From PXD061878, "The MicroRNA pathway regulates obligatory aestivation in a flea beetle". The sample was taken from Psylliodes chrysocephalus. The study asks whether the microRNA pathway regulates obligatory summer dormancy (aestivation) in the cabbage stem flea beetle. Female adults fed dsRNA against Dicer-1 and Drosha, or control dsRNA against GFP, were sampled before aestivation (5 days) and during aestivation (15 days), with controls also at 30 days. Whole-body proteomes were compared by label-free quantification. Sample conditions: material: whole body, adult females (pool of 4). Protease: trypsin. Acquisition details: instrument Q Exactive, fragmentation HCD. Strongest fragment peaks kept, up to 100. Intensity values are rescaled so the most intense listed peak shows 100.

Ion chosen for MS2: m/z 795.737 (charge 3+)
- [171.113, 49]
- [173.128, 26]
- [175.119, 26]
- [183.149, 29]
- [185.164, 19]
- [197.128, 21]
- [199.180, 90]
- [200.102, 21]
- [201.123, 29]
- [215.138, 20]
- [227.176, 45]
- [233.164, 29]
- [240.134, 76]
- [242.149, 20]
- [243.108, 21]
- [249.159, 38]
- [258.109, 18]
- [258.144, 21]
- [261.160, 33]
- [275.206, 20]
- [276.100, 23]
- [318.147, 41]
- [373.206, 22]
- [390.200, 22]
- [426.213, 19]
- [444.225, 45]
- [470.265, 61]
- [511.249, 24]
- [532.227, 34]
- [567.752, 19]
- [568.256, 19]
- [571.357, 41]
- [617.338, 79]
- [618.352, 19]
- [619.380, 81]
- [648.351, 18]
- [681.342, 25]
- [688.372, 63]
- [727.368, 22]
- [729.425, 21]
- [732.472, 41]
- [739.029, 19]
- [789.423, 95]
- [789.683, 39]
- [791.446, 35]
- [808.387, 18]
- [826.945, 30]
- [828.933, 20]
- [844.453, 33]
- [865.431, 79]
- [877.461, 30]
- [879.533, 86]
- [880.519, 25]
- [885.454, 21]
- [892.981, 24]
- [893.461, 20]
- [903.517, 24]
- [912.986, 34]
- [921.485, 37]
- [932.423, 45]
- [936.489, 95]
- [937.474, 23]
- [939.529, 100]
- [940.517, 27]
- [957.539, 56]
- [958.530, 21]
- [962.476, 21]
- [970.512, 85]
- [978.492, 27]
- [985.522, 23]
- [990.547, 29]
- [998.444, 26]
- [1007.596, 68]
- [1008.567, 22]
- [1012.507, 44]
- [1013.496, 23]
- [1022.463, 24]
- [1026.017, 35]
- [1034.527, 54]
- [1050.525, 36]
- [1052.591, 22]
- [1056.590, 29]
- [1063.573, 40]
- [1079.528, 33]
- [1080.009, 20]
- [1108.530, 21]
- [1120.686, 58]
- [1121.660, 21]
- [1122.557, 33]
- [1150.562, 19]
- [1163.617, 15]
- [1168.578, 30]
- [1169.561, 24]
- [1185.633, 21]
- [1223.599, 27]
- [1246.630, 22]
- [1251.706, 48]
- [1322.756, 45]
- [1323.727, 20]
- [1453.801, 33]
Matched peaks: {"171.113": "b2", "240.134": "SGL-18 internal", "258.144": "SGL internal", "275.206": "y2", "318.147": "b3", "444.225": "AMLQ internal", "619.380": "y6", "732.472": "y7", "826.945": "y15(2+)", "877.461": "y16(2+)", "879.533": "y8", "912.986": "y17(2+)", "932.423": "b9", "970.512": "y18(2+)", "990.547": "y9-17", "1007.596": "y9", "1026.017": "y19-17(2+)", "1034.527": "y19(2+)", "1120.686": "y10", "1251.706": "y11", "1322.756": "y12", "1453.801": "y13"}
Sequence: VAM[+15.9949]QDATAQMAMLQFISSGLKK 0.99
Modifications: oxidation on M3 | Formula: C102H173N27O32S3 | Matched intensity: 30% | Bonds covered: 15 of 21 | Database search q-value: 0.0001 | From protein: Aconitate hydratase, mitochondrial (PSYICH_LOCUS15597, A0A9P0GMS2) | Protein positions: 102-123 | Observed mass: 2384.189 Da | Order not fixed by the main ion series: V1-A2, A8-Q9, S17-L20